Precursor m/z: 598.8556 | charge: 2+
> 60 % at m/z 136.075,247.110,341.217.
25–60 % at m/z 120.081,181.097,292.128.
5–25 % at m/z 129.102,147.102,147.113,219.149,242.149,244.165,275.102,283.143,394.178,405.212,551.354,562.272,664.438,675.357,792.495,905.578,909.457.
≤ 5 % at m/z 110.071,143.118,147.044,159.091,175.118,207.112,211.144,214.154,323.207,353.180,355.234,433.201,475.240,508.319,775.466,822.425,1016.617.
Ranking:
1. YQIQIPLPPK (prob. 0.99)
Modifications: none | Calculated monoisotopic mass: 1195.6965 Da | Backbone bonds with an ion: 7 of 9 | Precursor neutral mass: 1195.697 Da
Peak identities:
129.10 → y1-H2O
136.08 → Imm-Y
147.11 → y1
211.14 → IP internal
214.15 → QI-CO internal
242.15 → QI internal
244.17 → y2
275.10 → b2-NH3
292.13 → b2
323.21 → y3-H2O
341.22 → y3
355.23 → IQI internal
405.21 → b3
551.35 → y5
664.44 → y6
775.47 → y7-NH3
792.50 → y7
905.58 → y8
1016.62 → y9-NH3

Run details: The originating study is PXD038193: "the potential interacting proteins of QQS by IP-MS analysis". Organism: Arabidopsis thaliana. Sample conditions: material: anthers; time: flower stage 12-15; genotype: QQS overexpression (35S:QQS-GFP); extract: anti-GFP immunoprecipitation. For digestion, trypsin was used. Recorded with HCD fragmentation (instrument: LTQ).